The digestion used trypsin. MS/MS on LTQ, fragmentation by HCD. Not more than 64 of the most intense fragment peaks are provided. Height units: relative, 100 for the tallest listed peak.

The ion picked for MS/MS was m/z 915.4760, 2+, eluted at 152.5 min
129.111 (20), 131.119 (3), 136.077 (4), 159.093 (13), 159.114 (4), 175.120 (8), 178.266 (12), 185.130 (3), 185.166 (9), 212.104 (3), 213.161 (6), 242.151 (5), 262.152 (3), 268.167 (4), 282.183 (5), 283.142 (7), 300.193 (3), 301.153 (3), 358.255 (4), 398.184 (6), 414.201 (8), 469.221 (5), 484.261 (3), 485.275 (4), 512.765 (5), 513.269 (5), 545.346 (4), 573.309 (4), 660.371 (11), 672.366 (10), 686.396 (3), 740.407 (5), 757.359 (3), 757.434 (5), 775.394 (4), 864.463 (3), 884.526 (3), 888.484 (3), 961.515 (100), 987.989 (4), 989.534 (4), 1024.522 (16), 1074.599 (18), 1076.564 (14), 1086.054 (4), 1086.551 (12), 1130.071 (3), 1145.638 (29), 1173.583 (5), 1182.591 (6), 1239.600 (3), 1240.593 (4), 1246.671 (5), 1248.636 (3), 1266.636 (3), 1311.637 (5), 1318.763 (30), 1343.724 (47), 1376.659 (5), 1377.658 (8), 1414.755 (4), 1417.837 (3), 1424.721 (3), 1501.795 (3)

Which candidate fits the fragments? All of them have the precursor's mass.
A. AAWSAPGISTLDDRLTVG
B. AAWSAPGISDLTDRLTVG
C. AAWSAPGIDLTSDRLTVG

Option A: AAWSAPGISTLDDRLTVG. Number of matched b and y ions: 11 for A, 9 for B and 9 for C.

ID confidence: confident
Fragment annotation: y5 545.346; y6 660.371; y7 775.394; y8 888.484; y9 989.534; y10 1076.564; y12 1246.671; y13 1343.724; y13 2+ 672.366; y14 1414.755; y15 1501.795; b4-H2O 398.184; b5-H2O 469.221; internal PGI 268.167; Imm-W 159.093